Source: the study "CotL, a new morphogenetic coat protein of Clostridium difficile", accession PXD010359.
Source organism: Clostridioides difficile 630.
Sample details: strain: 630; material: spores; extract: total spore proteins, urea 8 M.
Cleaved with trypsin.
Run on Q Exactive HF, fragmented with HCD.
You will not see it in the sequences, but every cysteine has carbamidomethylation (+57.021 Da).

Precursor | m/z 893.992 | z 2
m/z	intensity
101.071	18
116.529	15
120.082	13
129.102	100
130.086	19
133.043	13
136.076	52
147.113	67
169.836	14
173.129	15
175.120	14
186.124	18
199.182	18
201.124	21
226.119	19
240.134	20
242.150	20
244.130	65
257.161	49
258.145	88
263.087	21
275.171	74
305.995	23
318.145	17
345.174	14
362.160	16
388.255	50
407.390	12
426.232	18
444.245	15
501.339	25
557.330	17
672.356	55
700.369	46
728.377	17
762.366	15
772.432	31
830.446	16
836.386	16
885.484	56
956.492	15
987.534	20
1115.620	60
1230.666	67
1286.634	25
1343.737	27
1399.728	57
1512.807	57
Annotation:
147.113  y1
275.171  y2
388.255  y3
501.339  y4
987.534  y8
1115.620  y9
1230.666  y10
1343.737  y11
772.432  y13^2+
244.130  b2
345.174  b3
444.245  b4
557.330  b5
672.356  b6
1286.634  b11
1399.728  b12
700.369  b12^2+
1512.807  b13
129.102  y1-H2O
130.086  y1-NH3
257.161  y2-H2O
258.145  y2-NH3
226.119  b2-H2O
426.232  b4-H2O
885.484  parent-NH3^2+
173.129  int TV-CO
201.124  int TV
242.150  int IQ
101.071  imm(Q)
Likeliest peptide: KDTVLDKDIEELIQK, probability 0.99
Modified residues: none | Molecular formula: C78H135N19O28 | Monoisotopic mass: 1785.9724 Da | Matched intensity: 78% | Bond coverage: 10 of 14 | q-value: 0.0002 | Protein match: Cysteine--tRNA ligase (cysS, Q18CD5) | Neutral mass: 1785.969 Da